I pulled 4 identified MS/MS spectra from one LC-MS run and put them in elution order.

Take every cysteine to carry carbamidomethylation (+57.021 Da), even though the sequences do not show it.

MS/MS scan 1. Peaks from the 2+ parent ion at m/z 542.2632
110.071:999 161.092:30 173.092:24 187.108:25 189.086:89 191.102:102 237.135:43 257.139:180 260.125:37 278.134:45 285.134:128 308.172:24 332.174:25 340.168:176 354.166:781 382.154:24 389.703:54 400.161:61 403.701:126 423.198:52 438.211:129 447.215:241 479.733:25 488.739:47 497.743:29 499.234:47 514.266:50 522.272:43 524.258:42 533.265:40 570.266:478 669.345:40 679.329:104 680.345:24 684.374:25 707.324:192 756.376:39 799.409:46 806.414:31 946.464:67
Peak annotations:
110.071: imm. H
354.166: b6++
570.266: b5
447.215: b8++
707.324: b6
257.139: a2
438.211: b8-H2O++
285.134: b2
403.701: b7++
679.329: a6
191.102: y2
189.086: internal ST
946.464: y9
400.161: b3
423.198: internal DVAH
514.266: y5
488.739: b9-H2O++
499.234: b4
278.134: y3
237.135: internal HV
533.265: p-H2O++
260.125: y3-H2O
161.092: internal ST-CO
497.743: b9++
684.374: y7
187.108: internal VS
382.154: b3-H2O
308.172: internal VAH
173.092: y2-H2O
Peptide call: HFDVAHVSTA (0.99)

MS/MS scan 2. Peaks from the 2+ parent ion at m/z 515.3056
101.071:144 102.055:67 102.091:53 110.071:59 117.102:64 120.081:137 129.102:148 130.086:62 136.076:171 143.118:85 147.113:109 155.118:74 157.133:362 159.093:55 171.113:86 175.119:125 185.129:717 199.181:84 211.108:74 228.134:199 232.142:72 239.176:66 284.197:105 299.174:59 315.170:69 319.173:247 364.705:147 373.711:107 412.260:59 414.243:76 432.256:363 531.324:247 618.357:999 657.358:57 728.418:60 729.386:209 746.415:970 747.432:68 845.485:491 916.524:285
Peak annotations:
618.357: y6
746.415: y7
185.129: b2
845.485: y8
432.256: y4
157.133: a2
916.524: y9
531.324: y5
319.173: y3
729.386: y7-NH3
228.134: internal VQ
364.705: y7-H2O++
101.071: imm. Q
175.119: y1
373.711: y7++
284.197: b3
171.113: internal AV
143.118: internal AV-CO
414.243: y4-H2O
232.142: y2
412.260: b4
299.174: internal AVQ
Peptide call: LAVQSVISGR (0.99)

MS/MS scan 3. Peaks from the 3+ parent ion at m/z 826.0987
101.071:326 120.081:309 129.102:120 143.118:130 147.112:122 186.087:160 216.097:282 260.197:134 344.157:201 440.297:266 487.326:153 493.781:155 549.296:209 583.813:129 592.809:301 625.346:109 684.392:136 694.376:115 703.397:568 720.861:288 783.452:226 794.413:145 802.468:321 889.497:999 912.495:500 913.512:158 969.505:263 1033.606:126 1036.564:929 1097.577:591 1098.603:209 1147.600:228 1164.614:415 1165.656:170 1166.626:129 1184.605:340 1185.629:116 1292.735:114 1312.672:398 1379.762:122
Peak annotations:
889.497: y8
1036.564: y9
1097.577: b10
703.397: y6
912.495: b8
1164.614: y10
1312.672: b12
1184.605: b11
101.071: imm. Q
802.468: y7
120.081: imm. F
592.809: b11++
720.861: b13++
216.097: internal QS
440.297: b4
969.505: b9
1147.600: y10-NH3
783.452: b7
549.296: b10++
344.157: internal QSQ
186.087: internal GQ
487.326: y4
794.413: b14++
684.392: b6
260.197: y2
143.118: a2
583.813: b11-H2O++
147.112: y1
129.102: y1-H2O
Peptide call: GLLRPM[Oxidation]VEGQSQQFSVSENLLK (0.99)

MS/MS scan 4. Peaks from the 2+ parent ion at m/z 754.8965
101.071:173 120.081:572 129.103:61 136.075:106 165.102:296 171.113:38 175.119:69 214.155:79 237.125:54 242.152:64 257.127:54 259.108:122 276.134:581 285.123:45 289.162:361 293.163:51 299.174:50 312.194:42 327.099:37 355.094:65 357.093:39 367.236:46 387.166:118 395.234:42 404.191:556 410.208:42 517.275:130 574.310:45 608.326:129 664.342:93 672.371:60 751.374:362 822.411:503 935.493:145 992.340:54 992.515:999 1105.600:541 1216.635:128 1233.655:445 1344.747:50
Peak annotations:
992.515: b9
276.134: b2
120.081: imm. F
404.191: b3
1105.600: b10
822.411: y8
1233.655: y12
751.374: y7
289.162: y3
101.071: imm. Q
935.493: y9
517.275: b4
608.326: y12-H2O++
1216.635: y12-NH3
259.108: b2-NH3
387.166: b3-NH3
664.342: y6
214.155: internal QL-CO
175.119: y1
242.152: internal QL
299.174: internal QLG
171.113: internal LG
Peptide call: FQQLGLASFLN[Deamidated]GGR (0.99)

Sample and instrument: The origin of the sample is Homo sapiens. Fragmented using HCD.